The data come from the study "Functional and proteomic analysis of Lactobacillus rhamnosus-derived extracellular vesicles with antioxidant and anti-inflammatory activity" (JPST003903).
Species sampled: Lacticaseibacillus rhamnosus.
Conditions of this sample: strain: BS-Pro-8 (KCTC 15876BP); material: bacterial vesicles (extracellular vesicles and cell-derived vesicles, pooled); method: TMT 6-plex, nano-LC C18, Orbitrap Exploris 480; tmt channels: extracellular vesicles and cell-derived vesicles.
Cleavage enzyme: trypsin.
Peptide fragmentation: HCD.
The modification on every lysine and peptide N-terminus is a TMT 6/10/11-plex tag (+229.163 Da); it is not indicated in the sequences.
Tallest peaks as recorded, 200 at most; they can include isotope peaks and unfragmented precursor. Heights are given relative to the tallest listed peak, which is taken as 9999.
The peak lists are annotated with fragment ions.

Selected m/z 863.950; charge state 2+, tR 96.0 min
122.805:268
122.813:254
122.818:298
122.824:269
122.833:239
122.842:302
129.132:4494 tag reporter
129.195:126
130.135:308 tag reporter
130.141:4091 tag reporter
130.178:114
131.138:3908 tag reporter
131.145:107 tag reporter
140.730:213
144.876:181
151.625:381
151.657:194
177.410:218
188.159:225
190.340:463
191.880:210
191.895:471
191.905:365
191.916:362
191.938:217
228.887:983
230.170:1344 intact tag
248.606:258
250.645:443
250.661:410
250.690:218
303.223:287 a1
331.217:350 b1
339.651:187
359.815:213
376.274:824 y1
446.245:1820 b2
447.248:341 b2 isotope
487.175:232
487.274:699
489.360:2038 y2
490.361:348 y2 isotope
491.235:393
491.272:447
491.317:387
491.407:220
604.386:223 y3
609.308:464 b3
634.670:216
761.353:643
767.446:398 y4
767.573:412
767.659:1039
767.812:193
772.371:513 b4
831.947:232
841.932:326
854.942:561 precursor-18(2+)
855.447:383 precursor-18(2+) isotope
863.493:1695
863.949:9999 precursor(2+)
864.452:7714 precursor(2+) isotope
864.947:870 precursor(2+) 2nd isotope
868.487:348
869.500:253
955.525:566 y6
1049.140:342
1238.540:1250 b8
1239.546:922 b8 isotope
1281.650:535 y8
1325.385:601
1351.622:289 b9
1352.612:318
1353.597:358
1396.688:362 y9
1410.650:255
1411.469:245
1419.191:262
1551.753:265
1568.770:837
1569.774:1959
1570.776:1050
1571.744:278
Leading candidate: TDYYSTYDLK
Confidence: 0.99
Modifications: only the fixed ones
Bond coverage: 8 of 9
Measured neutral mass: 1725.885 Da